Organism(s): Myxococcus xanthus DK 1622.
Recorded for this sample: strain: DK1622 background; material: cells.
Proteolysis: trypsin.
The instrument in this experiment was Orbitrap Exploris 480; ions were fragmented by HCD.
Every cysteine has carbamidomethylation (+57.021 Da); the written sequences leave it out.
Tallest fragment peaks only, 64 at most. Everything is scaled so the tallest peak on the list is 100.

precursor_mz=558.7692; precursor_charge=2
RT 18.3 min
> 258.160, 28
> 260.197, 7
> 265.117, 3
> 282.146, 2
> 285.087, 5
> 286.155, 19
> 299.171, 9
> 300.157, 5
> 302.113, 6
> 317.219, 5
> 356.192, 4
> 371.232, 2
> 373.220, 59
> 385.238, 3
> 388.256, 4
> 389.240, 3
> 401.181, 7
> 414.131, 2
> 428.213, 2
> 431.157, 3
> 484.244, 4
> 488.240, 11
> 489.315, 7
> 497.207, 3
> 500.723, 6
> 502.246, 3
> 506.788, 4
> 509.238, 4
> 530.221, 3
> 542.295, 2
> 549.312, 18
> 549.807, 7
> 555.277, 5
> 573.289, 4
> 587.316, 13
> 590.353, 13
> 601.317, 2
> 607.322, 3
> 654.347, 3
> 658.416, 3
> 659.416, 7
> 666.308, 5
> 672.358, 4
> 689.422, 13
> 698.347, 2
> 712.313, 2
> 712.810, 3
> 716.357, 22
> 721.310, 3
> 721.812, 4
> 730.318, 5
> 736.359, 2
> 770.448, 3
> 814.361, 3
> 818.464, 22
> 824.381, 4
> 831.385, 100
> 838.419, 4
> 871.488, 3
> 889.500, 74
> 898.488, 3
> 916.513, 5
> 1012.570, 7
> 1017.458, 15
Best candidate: VWDEVDPTR
Reliability: almost certain
Formula: C49H73N13O17; Precursor mass error: -0.8 ppm; Intensity explained: 50%; Backbone bonds with an ion: 6 of 8; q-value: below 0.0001; Protein: Glutamate--cysteine ligase (MXAN_5806, Q1D080)
Interpreted peaks:
a2	258.16
b2	286.16
int. WD	302.11
y3-NH3	356.19
y3	373.22
b3	401.18
int. WDE	431.16
y4	488.24
y8-NH3^2	500.72
y8^2	509.24
b4	530.22
y5	587.32
y6-H2O	698.35
y6	716.36
y7-NH3	814.36
y7	831.39
y8	1017.46